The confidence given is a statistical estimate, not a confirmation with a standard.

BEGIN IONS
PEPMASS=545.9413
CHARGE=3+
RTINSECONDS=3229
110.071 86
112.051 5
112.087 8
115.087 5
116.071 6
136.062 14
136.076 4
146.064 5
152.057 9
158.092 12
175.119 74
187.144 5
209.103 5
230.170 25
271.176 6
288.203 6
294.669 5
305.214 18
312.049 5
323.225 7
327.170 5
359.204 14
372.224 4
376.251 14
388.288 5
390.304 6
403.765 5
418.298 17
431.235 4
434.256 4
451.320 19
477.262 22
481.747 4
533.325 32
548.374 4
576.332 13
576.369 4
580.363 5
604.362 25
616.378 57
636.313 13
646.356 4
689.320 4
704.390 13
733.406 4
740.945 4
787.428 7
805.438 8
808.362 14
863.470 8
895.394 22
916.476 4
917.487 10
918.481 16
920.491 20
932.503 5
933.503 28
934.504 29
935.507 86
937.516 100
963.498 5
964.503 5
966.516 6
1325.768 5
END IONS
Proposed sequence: [+304.2071]-IDAHSGDVC[+57.0215]TTR
ID confidence: high, 99%
Mods: a TMTpro tag on the N-terminus and carbamidomethylation on C9 | Formula: C60[13C]7H111N19[15N]2O24S | Intensity explained: 35% | Bond coverage: 7 of 11 | Protein: Protocadherin-16 (DCHS1, Q96JQ0) | Protein positions: 631-642 | Taxon: Homo sapiens | Neutral mass: 1634.802 Da | Residues the ladder does not order: G6-D7, V8-T11
Peak identities: imm H at 110.071, y1 at 175.119, b2 at 533.325, b3 at 604.362, y8 at 895.394, whole tag at 305.214, b1 at 418.298, y3-18 at 359.204, y7 at 808.362, y5 at 636.313, y1-17 at 158.092, imm R-17 at 112.087, a1 at 390.304, a3 at 576.369
Probably mixed in: [+304.2071]-GDVQTIR/2 at m/z 546.82, with y2 at 288.203, b2 at 477.262, b3 at 576.332, y5 at 616.378, b4 at 704.390, b5 at 805.438

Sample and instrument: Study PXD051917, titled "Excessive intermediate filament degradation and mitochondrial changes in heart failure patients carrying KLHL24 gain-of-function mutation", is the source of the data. The sample was sourced from Homo sapiens. Digestion was done with trypsin. Acquisition details: instrument Orbitrap Exploris 480, fragmentation HCD.